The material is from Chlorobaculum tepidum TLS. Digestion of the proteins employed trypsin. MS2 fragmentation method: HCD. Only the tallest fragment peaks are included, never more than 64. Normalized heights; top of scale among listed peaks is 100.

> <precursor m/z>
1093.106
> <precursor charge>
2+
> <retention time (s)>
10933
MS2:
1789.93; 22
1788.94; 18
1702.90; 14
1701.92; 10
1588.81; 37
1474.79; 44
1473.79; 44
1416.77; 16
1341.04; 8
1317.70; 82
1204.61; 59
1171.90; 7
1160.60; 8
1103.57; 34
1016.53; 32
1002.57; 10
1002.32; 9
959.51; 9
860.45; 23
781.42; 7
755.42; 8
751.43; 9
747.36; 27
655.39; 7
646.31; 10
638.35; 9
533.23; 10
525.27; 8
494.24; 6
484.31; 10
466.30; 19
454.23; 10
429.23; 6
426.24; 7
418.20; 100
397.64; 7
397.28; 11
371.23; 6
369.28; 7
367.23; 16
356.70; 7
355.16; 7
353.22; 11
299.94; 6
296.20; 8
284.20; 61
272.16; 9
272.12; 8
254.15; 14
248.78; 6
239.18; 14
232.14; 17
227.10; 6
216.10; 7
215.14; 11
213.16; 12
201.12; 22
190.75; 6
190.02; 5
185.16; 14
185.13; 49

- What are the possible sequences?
  1. ALVISLDGVLTSGVITLDGEGR [firm, 99%]

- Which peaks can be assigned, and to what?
  418.20  y4+
1317.70  y13+
284.20  b3+
1204.61  y12+
185.13  b2+
1474.79  y15+ 13C
1473.79  y15+
1588.81  y16+
1103.57  y11+
1016.53  y10+
747.36  y7+
860.45  y8+
1789.93  y18+ 13C
201.12  internal IS
466.30  b5-H2O+
1788.94  y18+
232.14  y2+
1416.77  y14+
185.16  internal LV-CO
213.16  internal LV
215.14  internal LT
397.28  b4+
533.23  y5+
484.31  b5+
646.31  y6+
751.43  b8-H2O+
959.51  y9+
272.12  internal DGV
369.28  a4+
371.23  internal GVLT
429.23  internal ISLD

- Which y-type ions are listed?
  y2, y4, y5, y6, y7, y8, y9, y10, y11, y12, y13, y14, y15, y16 and y18.

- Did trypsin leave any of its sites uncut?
  Zero missed sites.

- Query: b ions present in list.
  b2, b3, b4 and b5.